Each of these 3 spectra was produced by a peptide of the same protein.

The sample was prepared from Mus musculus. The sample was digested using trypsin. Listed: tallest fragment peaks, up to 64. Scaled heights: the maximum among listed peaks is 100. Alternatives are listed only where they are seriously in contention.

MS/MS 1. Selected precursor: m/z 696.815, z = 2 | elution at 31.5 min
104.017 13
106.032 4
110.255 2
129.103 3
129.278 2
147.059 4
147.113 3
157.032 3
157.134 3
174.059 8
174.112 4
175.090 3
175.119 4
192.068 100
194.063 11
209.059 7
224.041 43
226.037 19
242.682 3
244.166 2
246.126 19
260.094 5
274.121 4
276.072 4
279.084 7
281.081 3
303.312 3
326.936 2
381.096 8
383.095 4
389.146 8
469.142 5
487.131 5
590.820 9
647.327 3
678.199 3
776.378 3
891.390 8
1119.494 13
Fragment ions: 175.119: y1 +R; 647.327: y5; 776.378: y6 +E; 891.390: y7 +D; 1119.494: y9 +DI; 274.121: b2 +C(+71.04)V; 389.146: b3 +D; 147.059: a1; 246.126: a2
Candidates, best first:
  C(+71.04)VDIDEC(+71.04)AQVR, probability 99%

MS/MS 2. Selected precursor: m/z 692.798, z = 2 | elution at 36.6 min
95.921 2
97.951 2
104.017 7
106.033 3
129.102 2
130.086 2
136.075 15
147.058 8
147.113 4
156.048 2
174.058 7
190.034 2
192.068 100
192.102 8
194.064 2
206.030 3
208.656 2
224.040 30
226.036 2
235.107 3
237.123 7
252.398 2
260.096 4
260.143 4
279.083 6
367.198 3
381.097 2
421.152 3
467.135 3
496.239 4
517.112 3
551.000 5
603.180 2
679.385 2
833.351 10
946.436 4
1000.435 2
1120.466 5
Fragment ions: 147.113: y1 +K; 367.198: y3 +GY; 496.239: y4 +E; 833.351: y6 +C(+71.04)Y; 946.436: y7 +I; 1120.466: y8 +C(+71.04); 129.102: y1-H2O; 130.086: y1-NH3; 421.152: b3-H2O; 237.123: a2; 136.075: imm. Y
Candidates, best first:
  YTC(+71.04)IC(+71.04)YEGYK, probability 99%

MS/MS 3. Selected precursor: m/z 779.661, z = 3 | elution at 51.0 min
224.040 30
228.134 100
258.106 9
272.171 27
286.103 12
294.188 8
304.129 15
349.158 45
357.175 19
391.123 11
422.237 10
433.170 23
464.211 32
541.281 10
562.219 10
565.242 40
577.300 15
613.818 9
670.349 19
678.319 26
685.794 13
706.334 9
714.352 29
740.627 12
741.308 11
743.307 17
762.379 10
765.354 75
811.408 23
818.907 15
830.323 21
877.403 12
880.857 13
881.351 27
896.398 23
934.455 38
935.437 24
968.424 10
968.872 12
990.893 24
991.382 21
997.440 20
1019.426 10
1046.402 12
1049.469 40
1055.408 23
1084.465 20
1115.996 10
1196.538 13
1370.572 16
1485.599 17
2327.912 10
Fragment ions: 464.211: y4; 577.300: y5 +L; 714.352: y6 +H; 877.403: y7 +Y; 934.455: y8 +G; 1049.469: y9 +D; 1196.538: y10 +F; 1370.572: y11 +C(+71.04); 685.794: y11(2+); 1485.599: y12 +D; 743.307: y12(2+); 830.323: y13(2+) +C(+71.04); 880.857: y14(2+) +T; 990.893: y16(2+) +GY; 1055.408: y17(2+) +E; 228.134: b2 +VQ; 357.175: b3 +E; 678.319: b6 +GYT; 1046.402: y17-H2O(2+); 258.106: internal QE; 391.123: internal TC(+71.04)D; 881.351: y14(2+)+i
Candidates, best first:
  VQEGYTC(+71.04)DC(+71.04)FDGYHLDMAK, probability 99%

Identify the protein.
Latent-transforming growth factor beta-binding protein 1 (Ltbp1, Q8CG19).